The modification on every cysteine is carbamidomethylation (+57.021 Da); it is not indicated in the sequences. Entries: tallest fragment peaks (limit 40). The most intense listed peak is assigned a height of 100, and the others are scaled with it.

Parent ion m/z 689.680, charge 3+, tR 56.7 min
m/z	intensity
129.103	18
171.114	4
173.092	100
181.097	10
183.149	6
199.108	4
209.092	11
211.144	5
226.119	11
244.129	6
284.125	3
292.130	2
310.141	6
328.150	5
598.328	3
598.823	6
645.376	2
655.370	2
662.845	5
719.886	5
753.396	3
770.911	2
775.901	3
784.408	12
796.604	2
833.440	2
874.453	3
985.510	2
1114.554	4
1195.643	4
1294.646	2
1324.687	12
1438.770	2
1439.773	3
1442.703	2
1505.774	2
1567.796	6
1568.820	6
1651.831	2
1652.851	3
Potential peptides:
#1 DKPISQSLRGNIEEPTEPG: highly likely, 90%
Modifications: none; Molecular formula: C87H143N25O33; Calculated mass: 2066.0280 Da; Matched intensity: 69%; Bonds covered: 6 of 18; Protein match: Protein PRRC2C-like (LOC113493000, A0A7E5VE28); Species: Trichoplusia ni; Observed mass: 2066.018 Da; Residues whose order the peaks leave open: D1-K2, P3-N11, P15-E17, P18-G19
Labelled peaks:
| m/z | ion |
|---|---|
| 173.092 | y2+ |
| 784.408 | b14++ |
| 226.119 | b2-H2O+ |
| 181.097 | internal PT-H2O |
| 310.141 | internal EPT-H2O |
| 183.149 | internal PI-CO |
| 244.129 | b2+ |
| 598.823 | b11++ |
| 1567.796 | b14+ |
| 328.150 | internal EPT |
| 719.886 | b13++ |
| 211.144 | internal PI |
| 171.114 | internal PT-CO |
| 199.108 | internal PT |
| 874.453 | b16-H2O++ |
| 284.125 | y3-H2O+ |
| 1439.773 | b13+ iso1 |
| 775.901 | b14-NH3++ |
| 1438.770 | b13+ |
| 655.370 | b12++ |

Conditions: Biological source: Trichoplusia ni. The digestion used Asp-N. Instrument: Orbitrap Exploris 480 (fragmentation by HCD).